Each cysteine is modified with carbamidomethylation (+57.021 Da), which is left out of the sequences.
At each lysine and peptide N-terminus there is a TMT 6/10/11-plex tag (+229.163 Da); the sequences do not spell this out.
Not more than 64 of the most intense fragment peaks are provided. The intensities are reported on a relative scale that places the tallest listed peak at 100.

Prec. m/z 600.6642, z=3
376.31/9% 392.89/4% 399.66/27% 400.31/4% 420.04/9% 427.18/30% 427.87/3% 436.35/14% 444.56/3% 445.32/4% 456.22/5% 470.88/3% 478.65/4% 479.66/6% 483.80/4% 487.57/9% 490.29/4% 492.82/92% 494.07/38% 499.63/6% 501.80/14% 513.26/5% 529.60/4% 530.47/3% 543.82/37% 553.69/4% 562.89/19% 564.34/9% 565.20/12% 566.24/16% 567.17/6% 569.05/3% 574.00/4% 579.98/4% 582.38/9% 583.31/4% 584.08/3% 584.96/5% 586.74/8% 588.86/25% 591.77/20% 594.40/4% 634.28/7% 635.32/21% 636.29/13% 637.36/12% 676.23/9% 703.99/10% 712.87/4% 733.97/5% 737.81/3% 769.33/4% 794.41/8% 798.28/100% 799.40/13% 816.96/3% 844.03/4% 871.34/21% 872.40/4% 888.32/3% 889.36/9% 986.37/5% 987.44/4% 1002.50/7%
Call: LTGLTSSIPDM[Oxidation]ILGH, 0.50
Fragment matches: 399.66 y7(2+), 436.35 b7-H2O(2+), 456.22 y8(2+), 492.82 b8-H2O(2+), 499.63 y9(2+), 501.80 b8(2+), 798.28 y7, 799.40 y7 isotope, 871.34 b7-H2O, 872.40 b7-H2O isotope, 889.36 b7, 1002.50 b8

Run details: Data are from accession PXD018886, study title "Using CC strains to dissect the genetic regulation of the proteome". This sample is of Mus musculus origin. Conditions of this sample: material: liver; strain: Collaborative Cross inbred strains (mixed); mixed: 10 Collaborative Cross mice of both sexes plus pooled reference channel. Digest: trypsin. Precursors were fragmented using CID; instrument: Orbitrap Fusion Lumos. MS2 resolution: low (0.5 m/z tolerance).